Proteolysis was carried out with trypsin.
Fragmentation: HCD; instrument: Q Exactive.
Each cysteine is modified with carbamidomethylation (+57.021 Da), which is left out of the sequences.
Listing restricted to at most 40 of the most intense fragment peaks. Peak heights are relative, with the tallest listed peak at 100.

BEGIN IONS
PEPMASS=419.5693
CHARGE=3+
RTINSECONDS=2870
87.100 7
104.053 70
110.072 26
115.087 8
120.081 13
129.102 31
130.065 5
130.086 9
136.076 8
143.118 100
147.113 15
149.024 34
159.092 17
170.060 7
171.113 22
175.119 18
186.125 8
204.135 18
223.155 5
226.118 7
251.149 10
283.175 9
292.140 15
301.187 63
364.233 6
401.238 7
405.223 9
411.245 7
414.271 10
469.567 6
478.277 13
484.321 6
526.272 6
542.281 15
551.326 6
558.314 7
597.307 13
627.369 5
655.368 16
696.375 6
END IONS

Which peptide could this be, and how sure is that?
GIMPGHIHLPGK, probability 99%

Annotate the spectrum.
104.053 -> Imm-M, 110.072 -> Imm-H, 129.102 -> y1-H2O, 130.086 -> y1-NH3, 143.118 -> a2, 147.113 -> y1, 171.113 -> b2, 186.125 -> y2-H2O, 204.135 -> y2, 223.155 -> int. HI-CO, 251.149 -> int. HI, 283.175 -> y3-H2O, 292.140 -> int. PGH, 301.187 -> y3, 364.233 -> int. IHL, 401.238 -> y7++, 405.223 -> int. PGHI, 414.271 -> y4, 478.277 -> y9++, 542.281 -> int. PGHIH, 551.326 -> y5, 655.368 -> int. PGHIHL

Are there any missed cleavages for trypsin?
Count: 0.

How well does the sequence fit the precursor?
Error +0.1 ppm vs. calculated m/z 419.5693.